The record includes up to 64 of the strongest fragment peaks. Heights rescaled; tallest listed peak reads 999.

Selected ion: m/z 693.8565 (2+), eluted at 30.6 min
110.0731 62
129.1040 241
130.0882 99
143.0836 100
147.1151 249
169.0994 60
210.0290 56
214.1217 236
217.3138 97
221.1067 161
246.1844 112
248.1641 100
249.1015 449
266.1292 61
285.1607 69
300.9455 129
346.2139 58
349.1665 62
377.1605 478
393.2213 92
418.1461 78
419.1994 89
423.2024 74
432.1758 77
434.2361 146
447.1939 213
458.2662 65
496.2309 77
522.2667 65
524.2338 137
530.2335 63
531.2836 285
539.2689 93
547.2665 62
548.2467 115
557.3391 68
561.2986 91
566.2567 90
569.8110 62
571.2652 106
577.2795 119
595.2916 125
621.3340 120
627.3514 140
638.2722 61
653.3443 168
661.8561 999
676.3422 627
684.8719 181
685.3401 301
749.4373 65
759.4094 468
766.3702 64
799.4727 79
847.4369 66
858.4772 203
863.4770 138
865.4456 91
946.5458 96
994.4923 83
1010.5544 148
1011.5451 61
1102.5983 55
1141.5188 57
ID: (pyro)-QHQFNKVEM(ox)VK (99%)
Chemical formula: C61H95N17O18S
Error: +16.1 ppm
Matched intensity: 52%
Bond coverage: 9 of 10
Source protein: Serine--tRNA ligase (serS, A0A1D2L135)
Location: 278-288
Measured neutral mass: 1385.698 Da
Explained peaks: [(110.0731, "imm H"), (129.1040, "y1-H2O"), (130.0882, "y1-NH3"), (147.1151, "y1"), (221.1067, "a2"), (246.1844, "y2"), (249.1015, "b2"), (349.1665, "a3"), (377.1605, "b3"), (393.2213, "y3"), (458.2662, "y4-CH4SO"), (522.2667, "y4"), (524.2338, "b4"), (557.3391, "y5-CH4SO"), (561.2986, "y9-NH3++"), (569.8110, "y9++"), (571.2652, "b9++"), (621.3340, "y5"), (638.2722, "b5"), (661.8561, "prec-CH4SO++"), (685.3401, "prec-NH3++"), (749.4373, "y6"), (766.3702, "b6"), (799.4727, "y7-CH4SO"), (847.4369, "b7-H2O"), (863.4770, "y7"), (865.4456, "b7"), (946.5458, "y8-CH4SO"), (994.4923, "b8"), (1010.5544, "y8"), (1141.5188, "b9")]

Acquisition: The protein sample was treated with trypsin for digestion. The mass spectrometer used was Q Exactive HF-X, with HCD as the fragmentation method.